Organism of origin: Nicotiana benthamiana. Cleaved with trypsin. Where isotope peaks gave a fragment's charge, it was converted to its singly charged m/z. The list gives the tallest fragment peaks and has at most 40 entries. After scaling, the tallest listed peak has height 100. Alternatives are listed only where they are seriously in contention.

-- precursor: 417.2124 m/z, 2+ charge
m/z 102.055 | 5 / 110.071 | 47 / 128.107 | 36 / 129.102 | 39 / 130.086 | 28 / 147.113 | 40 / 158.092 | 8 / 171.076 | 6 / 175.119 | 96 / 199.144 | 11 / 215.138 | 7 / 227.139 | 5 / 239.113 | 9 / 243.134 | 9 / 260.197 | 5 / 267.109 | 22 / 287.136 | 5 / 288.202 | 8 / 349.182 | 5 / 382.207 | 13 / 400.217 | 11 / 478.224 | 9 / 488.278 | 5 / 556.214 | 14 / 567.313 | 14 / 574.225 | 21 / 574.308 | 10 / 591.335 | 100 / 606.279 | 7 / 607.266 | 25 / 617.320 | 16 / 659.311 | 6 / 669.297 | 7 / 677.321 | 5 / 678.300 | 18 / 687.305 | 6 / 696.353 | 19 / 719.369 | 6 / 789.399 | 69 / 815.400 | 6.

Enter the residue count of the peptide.
7 residues in total.

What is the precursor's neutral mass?
832.410 Da, where the mass equals 2 times (m/z − 1.00728).

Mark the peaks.
147.113 y1, 260.197 y2, 567.313 y5, 696.353 y6, 267.109 b2, 574.225 b5, 687.305 b6, 129.102 y1-H2O, 130.086 y1-NH3, 556.214 b5-H2O, 669.297 b6-H2O, 239.113 a2, 659.311 a6, 102.055 imm(E), 110.071 imm(H)

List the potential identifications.
HEYGSIK
Probability correct: 98%

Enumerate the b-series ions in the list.
b2, b5 and b6.

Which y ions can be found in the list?
y1, y2, y5 and y6.